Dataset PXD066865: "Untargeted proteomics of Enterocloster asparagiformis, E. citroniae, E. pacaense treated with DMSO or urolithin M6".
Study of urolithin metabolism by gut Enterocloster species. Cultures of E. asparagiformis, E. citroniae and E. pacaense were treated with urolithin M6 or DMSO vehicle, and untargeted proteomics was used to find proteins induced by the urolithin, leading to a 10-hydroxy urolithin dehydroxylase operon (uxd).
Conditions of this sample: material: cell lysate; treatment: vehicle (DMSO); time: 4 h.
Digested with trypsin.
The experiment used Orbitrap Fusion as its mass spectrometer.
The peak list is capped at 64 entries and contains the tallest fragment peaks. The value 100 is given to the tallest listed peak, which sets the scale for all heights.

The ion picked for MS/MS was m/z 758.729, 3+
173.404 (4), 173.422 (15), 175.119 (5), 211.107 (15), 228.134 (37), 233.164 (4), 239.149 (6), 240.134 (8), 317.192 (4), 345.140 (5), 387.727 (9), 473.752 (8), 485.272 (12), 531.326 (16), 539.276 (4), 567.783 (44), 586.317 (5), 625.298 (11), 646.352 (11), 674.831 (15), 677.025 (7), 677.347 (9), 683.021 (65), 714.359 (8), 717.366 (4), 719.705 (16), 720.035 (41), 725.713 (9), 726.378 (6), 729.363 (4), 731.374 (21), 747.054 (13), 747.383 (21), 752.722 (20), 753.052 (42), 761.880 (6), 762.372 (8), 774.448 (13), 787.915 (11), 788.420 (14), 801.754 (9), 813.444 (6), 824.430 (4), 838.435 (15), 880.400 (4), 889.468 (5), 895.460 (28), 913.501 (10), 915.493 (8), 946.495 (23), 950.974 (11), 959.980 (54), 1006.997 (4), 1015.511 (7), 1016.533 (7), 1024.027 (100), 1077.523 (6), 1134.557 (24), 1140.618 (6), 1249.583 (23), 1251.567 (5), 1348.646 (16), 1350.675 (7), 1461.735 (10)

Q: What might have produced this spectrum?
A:
#1 VQKENTIIVDGMGDKDTIAAR, probability 99%

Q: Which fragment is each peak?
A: 175.119 = y1, 211.107 = b2-17, 228.134 = b2, 317.192 = y3, 345.140 = int ENT, 387.727 = y7(2+), 473.752 = y9(2+), 485.272 = b4, 531.326 = y5, 539.276 = y10(2+), 567.783 = y11(2+), 625.298 = y12(2+), 646.352 = y6, 674.831 = y13(2+), 683.021 = y19(3+), 731.374 = y14(2+), 752.722 = prec-18(3+), 753.052 = prec-17(3+), 774.448 = y7, 787.915 = y15(2+), 788.420 = y15(2+) isotope, 813.444 = b7, 838.435 = y16(2+), 889.468 = y8, 895.460 = y17(2+), 946.495 = y9, 950.974 = y18-18(2+), 959.980 = y18(2+), 1015.511 = y19-17(2+), 1024.027 = y19(2+), 1077.523 = y10, 1134.557 = y11, 1140.618 = b10, 1249.583 = y12, 1348.646 = y13, 1461.735 = y14